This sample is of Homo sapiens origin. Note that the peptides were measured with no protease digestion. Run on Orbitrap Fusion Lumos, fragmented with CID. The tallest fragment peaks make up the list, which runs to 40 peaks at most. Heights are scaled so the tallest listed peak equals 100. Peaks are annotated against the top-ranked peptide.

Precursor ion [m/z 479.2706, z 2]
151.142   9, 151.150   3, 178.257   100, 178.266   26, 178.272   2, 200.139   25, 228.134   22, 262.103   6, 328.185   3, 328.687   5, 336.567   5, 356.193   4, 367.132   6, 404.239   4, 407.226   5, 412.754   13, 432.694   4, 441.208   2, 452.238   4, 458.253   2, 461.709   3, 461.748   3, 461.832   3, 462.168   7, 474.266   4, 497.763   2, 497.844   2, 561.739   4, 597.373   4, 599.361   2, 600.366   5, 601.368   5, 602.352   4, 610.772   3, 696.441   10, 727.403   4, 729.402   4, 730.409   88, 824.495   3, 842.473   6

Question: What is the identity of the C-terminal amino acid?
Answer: Residue: aspartate (D).

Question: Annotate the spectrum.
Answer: {"262.103": "y2", "602.352": "y5", "730.409": "y7", "228.134": "b2", "356.193": "b4", "597.373": "b6", "696.441": "b7", "824.495": "b8", "412.754": "b8++", "328.687": "y6-NH3++", "404.239": "b8-NH3++", "200.139": "a2"}

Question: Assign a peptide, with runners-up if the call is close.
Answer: NIGAKLVQD
Estimated confidence: firm

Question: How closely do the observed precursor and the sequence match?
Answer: A theoretical m/z of 479.2718 puts the error at -2.6 ppm.